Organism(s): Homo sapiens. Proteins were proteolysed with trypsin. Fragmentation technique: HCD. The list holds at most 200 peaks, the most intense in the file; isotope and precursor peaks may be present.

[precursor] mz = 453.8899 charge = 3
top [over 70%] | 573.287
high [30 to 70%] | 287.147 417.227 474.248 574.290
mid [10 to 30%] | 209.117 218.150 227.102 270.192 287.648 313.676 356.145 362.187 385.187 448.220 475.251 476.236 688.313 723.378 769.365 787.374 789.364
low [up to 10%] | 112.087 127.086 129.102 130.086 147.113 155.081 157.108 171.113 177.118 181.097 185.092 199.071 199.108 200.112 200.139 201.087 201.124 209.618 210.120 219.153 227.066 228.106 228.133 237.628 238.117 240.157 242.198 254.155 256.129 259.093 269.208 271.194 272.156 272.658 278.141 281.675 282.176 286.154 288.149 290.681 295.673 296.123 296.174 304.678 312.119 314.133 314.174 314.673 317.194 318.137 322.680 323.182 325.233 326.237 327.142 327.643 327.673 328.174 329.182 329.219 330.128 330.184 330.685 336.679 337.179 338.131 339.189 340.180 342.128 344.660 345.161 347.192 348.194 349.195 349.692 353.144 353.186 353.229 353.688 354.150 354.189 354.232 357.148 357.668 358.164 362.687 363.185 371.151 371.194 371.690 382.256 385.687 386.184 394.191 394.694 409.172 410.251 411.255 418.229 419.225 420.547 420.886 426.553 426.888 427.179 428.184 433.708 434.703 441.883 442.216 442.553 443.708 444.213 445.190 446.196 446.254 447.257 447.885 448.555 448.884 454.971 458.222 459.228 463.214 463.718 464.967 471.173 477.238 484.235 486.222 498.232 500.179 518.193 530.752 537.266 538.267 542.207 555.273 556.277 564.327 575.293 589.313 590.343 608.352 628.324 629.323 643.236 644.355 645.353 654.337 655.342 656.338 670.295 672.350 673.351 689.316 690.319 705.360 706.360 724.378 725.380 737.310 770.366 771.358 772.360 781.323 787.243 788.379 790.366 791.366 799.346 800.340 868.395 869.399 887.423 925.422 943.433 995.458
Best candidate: RLM(+15.99)GPTDPEEAK (prob. 0.99)
Modified residues: oxidation on M3
Elemental formula: C56H94N16O21S
Monoisotopic mass: 1358.6500 Da
Mass error: -1.6 ppm
Backbone bonds with an ion: 10 of 11
Source protein: Thioredoxin domain-containing protein 3 (NME8, Q8N427)
Location: 534-545
Taxon: Homo sapiens
Precursor neutral mass: 1358.648 Da
Order not fixed by the main ion series: R1-L2
Matched peaks:
y1 147.11
y2 218.15
y3 347.19
y4 476.24
y5 573.29
y5++ 287.15
y6 688.31
y6++ 344.66
y7 789.36
y8++ 443.71
y9 943.43
b2 270.19
b3 417.23
b3++ 209.12
b4 474.25
b4++ 237.63
b5++ 286.15
b6 672.35
b6++ 336.68
b7 787.37
b7++ 394.19
y1-H2O 129.10
y1-NH3 130.09
y2-H2O 200.14
y2-NH3 201.12
y3-H2O 329.18
y4-H2O 458.22
y5-H2O 555.27
y5-H2O++ 278.14
y8-H2O 868.40
y8-H2O++ 434.70
y9-H2O 925.42
y9-H2O++ 463.21
b2-NH3++ 127.09
b3-CH4SO 353.23
b4-CH4SO 410.25
b6-CH4SO 608.35
b6-H2O 654.34
b6-H2O++ 327.67
b7-CH4SO 723.38
b7-H2O 769.37
b7-H2O++ 385.19
b8-H2O++ 433.71
b9-H2O 995.46
b9-H2O++ 498.23
a2 242.20
a4 446.25
a6 644.36
parent-H2O+++ 447.89
internal GP 155.08
internal PT-CO 171.11
internal PT-H2O 181.10
internal PT 199.11
internal EA 201.09
internal PE 227.10
internal GPT-H2O 238.12
internal GPT 256.13
internal EE 259.09
internal PTD-H2O 296.12
internal EEA-H2O 312.12
internal PTD 314.13
internal EEA 330.13
internal DPE 342.13
internal PEE 356.15
internal PEEA 427.18
internal DPEE 471.17
R-NH3 immonium 112.09
internal PT 13C 200.11
b3++ 13C 209.62
b3++ 13C2 210.12
y2 13C 219.15
internal PE 13C 228.11
b2 13C 271.19
y5++ 13C 287.65
y5++ 13C2 288.15
b6-H2O++ 13C 328.17
y3-H2O 13C 330.18
b6++ 13C 337.18
y6++ 13C 345.16
y3 13C 348.19
internal PEE 13C 357.15
b7-H2O++ 13C 385.69
b7++ 13C 394.69
b4-CH4SO 13C 411.26
b3 13C 418.23
internal PEEA 13C 428.18
y8++ 13C 444.21
a4 13C 447.26
parent-H2O+++ 13C 448.22
parent-H2O+++ 13C2 448.56
y4-H2O 13C 459.23
y9-H2O++ 13C 463.72
b4 13C 475.25
y4 13C 477.24
y5-H2O 13C 556.28
y5 13C 574.29
y5 13C2 575.29
a6 13C 645.35
b6-H2O 13C 655.34
b6 13C 673.35
y6 13C 689.32
y6 13C2 690.32
b7-CH4SO 13C 724.38
b7-CH4SO 13C2 725.38
b7-H2O 13C 770.37
b7 13C 788.38
y7 13C 790.37
y7 13C2 791.37
y8-H2O 13C 869.40